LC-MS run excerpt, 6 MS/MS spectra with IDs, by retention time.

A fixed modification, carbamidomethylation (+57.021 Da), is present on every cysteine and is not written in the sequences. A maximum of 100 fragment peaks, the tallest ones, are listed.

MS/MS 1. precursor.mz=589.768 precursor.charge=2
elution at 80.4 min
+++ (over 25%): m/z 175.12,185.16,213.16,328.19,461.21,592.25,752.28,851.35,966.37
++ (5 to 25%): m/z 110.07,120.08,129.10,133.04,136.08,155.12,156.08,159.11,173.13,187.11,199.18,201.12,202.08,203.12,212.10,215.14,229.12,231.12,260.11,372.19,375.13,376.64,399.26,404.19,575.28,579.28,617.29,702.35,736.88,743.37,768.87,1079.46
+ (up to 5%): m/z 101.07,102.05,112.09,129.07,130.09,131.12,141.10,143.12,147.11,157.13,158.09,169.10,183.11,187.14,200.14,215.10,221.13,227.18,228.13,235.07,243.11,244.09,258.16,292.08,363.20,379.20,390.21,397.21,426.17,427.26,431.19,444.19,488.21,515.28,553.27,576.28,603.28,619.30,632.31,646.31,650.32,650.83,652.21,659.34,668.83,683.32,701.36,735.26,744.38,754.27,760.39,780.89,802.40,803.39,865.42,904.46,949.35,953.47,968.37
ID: VLDVCMGGGDR (firm, 99%)
Assigned peaks:
y1	175.12
y4	404.19
y5	461.21
y6	592.25
y7	752.28
y7++	376.64
y8	851.35
y9	966.37
y10	1079.46
b2	213.16
b3	328.19
b4	427.26
y1-NH3	158.09
y5-NH3	444.19
y7-NH3	735.26
y9-NH3	949.35
a2	185.16
a4	399.26
internal-DV-CO	187.11
internal-LD-CO	201.12
internal-DV	215.10
internal-LD	229.12
internal-VC	260.11
internal-CM	292.08
internal-DVC	375.13
Imm-R-NH3	112.09
Imm-C(cam)	133.04

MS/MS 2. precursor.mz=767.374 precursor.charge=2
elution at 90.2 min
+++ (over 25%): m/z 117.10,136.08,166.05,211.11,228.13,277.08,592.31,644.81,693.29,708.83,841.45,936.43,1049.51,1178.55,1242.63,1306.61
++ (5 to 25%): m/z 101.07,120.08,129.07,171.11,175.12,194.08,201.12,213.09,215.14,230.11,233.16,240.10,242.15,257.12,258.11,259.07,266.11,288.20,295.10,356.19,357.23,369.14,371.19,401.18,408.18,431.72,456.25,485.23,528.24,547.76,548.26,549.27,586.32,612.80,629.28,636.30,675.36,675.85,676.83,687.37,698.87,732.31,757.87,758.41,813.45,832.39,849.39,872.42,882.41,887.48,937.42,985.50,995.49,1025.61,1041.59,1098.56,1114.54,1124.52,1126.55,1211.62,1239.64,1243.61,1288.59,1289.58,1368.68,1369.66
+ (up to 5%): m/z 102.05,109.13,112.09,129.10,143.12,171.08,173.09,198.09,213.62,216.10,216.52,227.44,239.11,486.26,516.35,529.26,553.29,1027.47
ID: VQQELSRPGMLEM(ox) (firm, 99%)
Assigned peaks:
y1	166.05
y2	295.10
y3	408.18
y6	693.29
y7	849.39
y8	936.43
y9	1049.51
y10	1178.55
y11	1306.61
b2	228.13
b3	356.19
b4	485.23
b7	841.45
b10	1126.55
b11	1239.64
b12	1368.68
y2-H2O	277.08
y11-H2O	1288.59
y11-NH3	1289.58
y11-H2O++	644.81
y12-H2O++	708.83
b2-NH3	211.11
b12-H2O++	675.85
internal-LS	201.12
internal-QE-CO	230.11
internal-QE-H2O	240.10
internal-QQ	257.12
internal-QE	258.11
internal-QEL	371.19
internal-PGMLE	528.24
Imm-Q	101.07
Imm-E	102.05
Imm-R-NH3	112.09

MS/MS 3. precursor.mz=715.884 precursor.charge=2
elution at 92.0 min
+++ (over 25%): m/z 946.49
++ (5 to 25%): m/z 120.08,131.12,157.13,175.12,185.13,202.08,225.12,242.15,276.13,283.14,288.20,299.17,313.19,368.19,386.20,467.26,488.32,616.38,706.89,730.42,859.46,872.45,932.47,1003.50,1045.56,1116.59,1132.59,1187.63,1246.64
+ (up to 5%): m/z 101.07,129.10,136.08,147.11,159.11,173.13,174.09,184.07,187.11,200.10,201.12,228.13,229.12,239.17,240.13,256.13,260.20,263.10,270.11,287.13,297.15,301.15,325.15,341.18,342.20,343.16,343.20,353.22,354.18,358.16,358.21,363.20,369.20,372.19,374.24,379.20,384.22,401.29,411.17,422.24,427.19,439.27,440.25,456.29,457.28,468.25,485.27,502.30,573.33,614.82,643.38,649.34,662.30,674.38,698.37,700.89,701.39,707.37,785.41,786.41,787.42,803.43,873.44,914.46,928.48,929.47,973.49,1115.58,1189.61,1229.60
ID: ALNSVSENQSLLR (firm, 99%)
Assigned peaks:
y1	175.12
y2	288.20
y3	401.29
y4	488.32
y5	616.38
y6	730.42
y7	859.46
y8	946.49
y9	1045.56
y10	1132.59
y11	1246.64
b2	185.13
b3	299.17
b4	386.20
b5	485.27
y8-H2O	928.48
y8-NH3	929.47
y11-NH3	1229.60
y11-H2O++	614.82
b4-H2O	368.19
b5-H2O	467.26
b5-NH3	468.25
a2	157.13
a4	358.21
a5	457.28
parent-NH3++	707.37
internal-SV-CO	159.11
internal-SL-CO	173.13
internal-NS-CO	174.09
internal-NS-H2O	184.07
internal-SV	187.11
internal-SL	201.12
internal-NS	202.08
internal-LN	228.13
internal-NSV-H2O	283.14
internal-NSV	301.15
Imm-Q	101.07

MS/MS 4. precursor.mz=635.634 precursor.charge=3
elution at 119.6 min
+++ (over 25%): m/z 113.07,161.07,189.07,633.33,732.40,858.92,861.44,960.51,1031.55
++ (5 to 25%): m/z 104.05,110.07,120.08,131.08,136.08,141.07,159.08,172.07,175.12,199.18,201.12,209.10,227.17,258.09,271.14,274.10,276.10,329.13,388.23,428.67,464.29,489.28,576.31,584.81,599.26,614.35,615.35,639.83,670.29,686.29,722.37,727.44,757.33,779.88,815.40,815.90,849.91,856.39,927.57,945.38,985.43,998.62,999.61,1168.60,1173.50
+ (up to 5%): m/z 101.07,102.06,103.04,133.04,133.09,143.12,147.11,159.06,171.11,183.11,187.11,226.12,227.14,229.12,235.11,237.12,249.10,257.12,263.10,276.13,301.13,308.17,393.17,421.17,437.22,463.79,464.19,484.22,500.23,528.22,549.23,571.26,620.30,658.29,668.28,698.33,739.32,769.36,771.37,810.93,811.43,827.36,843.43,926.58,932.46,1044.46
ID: GMSADFQHAVEVGSTNVR (firm, 99%)
Assigned peaks:
y1	175.12
y3	388.23
y4	489.28
y5	576.31
y6	633.33
y7	732.40
y8	861.44
y9	960.51
y10	1031.55
y11	1168.60
y11++	584.81
y13++	722.37
y14++	779.88
y15++	815.40
y16++	858.92
b2	189.07
b3	276.10
b9	945.38
b10	1044.46
b11	1173.50
y8-H2O	843.43
y12-H2O++	639.83
y14-NH3++	771.37
y16-H2O++	849.91
b3-H2O	258.09
b4-H2O	329.13
b8-H2O++	428.67
b9-H2O++	464.19
a2	161.07
internal-SA-CO	131.08
internal-SA-H2O	141.07
internal-AV-CO	143.12
internal-SA	159.08
internal-AV	171.11
internal-VE-CO	201.12
internal-HA	209.10
internal-VE	229.12
internal-DF-CO	235.11
internal-DF	263.10
internal-SAD	274.10
internal-FQ	276.13
internal-HAV	308.17
internal-SADF	421.17
internal-HAVE	437.22
internal-DFQH	528.22
Imm-Q	101.07
Imm-E	102.06
Imm-M	104.05
Imm-H	110.07
Imm-F	120.08
y15++ M+1	815.90

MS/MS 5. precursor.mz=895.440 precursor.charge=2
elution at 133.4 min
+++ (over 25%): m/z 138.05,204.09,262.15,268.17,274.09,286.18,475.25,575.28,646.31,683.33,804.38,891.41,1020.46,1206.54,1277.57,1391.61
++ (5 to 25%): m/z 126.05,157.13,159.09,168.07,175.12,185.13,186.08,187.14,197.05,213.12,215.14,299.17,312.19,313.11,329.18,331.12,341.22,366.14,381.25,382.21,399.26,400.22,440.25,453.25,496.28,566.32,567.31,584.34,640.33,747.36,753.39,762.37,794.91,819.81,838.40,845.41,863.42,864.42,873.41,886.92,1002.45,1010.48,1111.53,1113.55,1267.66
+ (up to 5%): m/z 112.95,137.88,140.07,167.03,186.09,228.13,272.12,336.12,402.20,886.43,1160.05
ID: ALTLNAWESGTAPTDSR (firm, 99%)
Assigned peaks:
y1	175.12
y2	262.15
y5	575.28
y6	646.31
y7	747.36
y8	804.38
y9	891.41
y10	1020.46
y11	1206.54
y12	1277.57
y13	1391.61
b2	185.13
b3	286.18
b4	399.26
b6	584.34
y9-H2O	873.41
y10-H2O	1002.45
b3-H2O	268.17
b4-H2O	381.25
b5-NH3	496.28
b6-H2O	566.32
b6-NH3	567.31
b7-NH3	753.39
a2	157.13
parent-H2O++	886.43
parent-NH3++	886.92
internal-LT-CO	187.14
internal-LT	215.14
internal-LN	228.13
internal-LNA	299.17
internal-TLN	329.18
internal-TLNA	400.22
Imm-W	159.09

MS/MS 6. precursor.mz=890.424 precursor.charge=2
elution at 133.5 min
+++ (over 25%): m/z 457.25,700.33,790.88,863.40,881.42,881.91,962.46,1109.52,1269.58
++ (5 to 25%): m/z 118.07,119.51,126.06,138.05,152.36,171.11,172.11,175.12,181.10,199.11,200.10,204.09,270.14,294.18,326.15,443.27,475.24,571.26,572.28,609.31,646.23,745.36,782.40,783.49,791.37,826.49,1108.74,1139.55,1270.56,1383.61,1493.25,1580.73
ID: QAPTICFVYQDPQGR (firm, 99%)
Assigned peaks:
y1	175.12
y4	457.25
y5	572.28
y6	700.33
y7	863.40
y8	962.46
y9	1109.52
y10	1269.58
y13	1580.73
y13++	790.88
b2	200.10
a2	172.11
parent-H2O++	881.42
parent-NH3++	881.91
internal-PT-CO	171.11
internal-PT-H2O	181.10
internal-PT	199.11
internal-APT	270.14

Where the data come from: The sample derives from Homo sapiens. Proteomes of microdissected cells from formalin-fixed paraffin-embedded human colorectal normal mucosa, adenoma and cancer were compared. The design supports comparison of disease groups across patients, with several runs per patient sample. Sample conditions: material: colorectal tissue, microdissected cells (FFPE); clinical group: normal mucosa. MS2 fragmentation method: HCD.